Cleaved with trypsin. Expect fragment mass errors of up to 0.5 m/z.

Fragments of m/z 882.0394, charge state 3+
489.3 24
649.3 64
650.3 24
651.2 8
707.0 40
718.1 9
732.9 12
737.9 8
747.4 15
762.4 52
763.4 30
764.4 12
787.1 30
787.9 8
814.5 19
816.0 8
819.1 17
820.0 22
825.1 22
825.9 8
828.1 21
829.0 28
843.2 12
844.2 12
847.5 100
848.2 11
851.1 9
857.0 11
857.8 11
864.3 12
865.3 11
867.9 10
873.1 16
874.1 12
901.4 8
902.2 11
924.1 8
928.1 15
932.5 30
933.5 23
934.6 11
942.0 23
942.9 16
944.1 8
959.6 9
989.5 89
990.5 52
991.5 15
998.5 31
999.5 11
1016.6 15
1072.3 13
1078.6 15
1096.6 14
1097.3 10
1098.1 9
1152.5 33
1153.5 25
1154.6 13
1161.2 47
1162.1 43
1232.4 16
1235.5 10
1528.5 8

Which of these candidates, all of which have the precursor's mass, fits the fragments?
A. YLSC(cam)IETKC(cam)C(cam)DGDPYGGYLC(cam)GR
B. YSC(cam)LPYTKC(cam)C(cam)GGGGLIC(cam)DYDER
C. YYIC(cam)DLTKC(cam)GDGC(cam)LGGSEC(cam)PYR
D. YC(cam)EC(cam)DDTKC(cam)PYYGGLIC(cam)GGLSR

YC(cam)EC(cam)DDTKC(cam)PYYGGLIC(cam)GGLSR (D).

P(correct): 99%
Labelled peaks: y5 = 489.3; y6 = 649.3; y6 13C = 650.3; y13(2+) = 707.0; b11-H2O(2+) = 737.9; y7 = 762.4; y7 13C = 763.4; y14(2+) = 787.1; b6 = 843.2; y15(2+) = 851.1; b13(2+) = 857.0; y16(2+) = 901.4; y9 = 932.5; y9 13C = 933.5; b15(2+) = 942.0; y10 = 989.5; y10 13C = 990.5; b16(2+) = 998.5; y18(2+) = 1016.6; b8 = 1072.3; b17(2+) = 1078.6; y19(2+) = 1096.6; y11 = 1152.5; y11 13C = 1153.5; y20(2+) = 1161.2; b9 = 1232.4; b21(2+) = 1235.5